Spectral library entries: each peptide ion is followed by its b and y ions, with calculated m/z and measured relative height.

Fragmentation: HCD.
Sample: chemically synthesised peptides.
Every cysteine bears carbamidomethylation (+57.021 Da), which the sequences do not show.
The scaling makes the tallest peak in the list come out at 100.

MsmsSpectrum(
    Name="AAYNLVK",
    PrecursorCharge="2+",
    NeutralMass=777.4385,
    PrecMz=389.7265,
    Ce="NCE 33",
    m_z=np.array([143.08, 147.11, 246.18, 306.14, 359.27, 420.19, 473.31, 533.27, 636.37, 707.41]),
    ab=np.array([73, 88, 81, 1, 40, 4, 52, 1, 100, 43]),
    ion=["b2", "y1", "y2", "b3", "y3", "b4", "y4", "b5", "y5", "y6"]
)

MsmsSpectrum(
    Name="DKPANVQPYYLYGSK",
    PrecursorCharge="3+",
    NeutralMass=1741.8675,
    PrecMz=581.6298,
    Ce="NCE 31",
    m_z=np.array([147.11, 244.13, 263.63, 313.17, 377.20, 412.22, 425.72, 454.23, 495.75, 526.26, 567.31, 588.79, 609.31, 625.33, 730.38, 753.39, 850.44, 893.44, 990.49, 1118.55, 1176.57]),
    ab=np.array([100, 4, 5, 8, 5, 3, 1, 27, 15, 28, 11, 1, 2, 15, 23, 7, 1, 9, 61, 2, 1]),
    ion=["y1", "b2", "b5^2+", "b6^2+", "b7^2+", "b4", "b8^2+", "y4", "y8^2+", "b5", "y5", "b10^2+", "y10^2+", "b6", "y6", "b7", "b8", "y7", "y8", "y9", "b10"]
)

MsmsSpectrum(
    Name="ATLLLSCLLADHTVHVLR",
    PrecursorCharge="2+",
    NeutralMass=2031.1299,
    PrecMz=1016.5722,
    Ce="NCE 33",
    m_z=np.array([173.09, 175.12, 288.20, 387.27, 754.91, 872.49, 976.53, 985.58, 1308.70, 1508.81]),
    ab=np.array([5, 100, 40, 49, 4, 11, 15, 6, 93, 30]),
    ion=["b2", "y1", "y2", "y3", "b14^2+", "b8", "y8", "b9", "b12", "b14"]
)

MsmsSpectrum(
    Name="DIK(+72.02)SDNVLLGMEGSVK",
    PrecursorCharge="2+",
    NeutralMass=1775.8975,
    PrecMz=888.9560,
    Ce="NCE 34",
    m_z=np.array([147.11, 229.12, 246.18, 333.21, 390.23, 429.23, 516.27, 519.28, 631.29, 650.32, 707.34, 745.34, 820.42, 844.40, 933.51, 957.49, 1032.58, 1146.62, 1261.65, 1348.68, 1548.79]),
    ab=np.array([14, 18, 10, 6, 36, 52, 7, 28, 4, 19, 100, 3, 66, 20, 94, 3, 20, 28, 30, 86, 11]),
    ion=["y1", "b2", "y2", "y3", "y4", "b3", "b4", "y5", "b5", "y6", "y7", "b6", "y8", "b7", "y9", "b8", "y10", "y11", "y12", "y13", "y14"]
)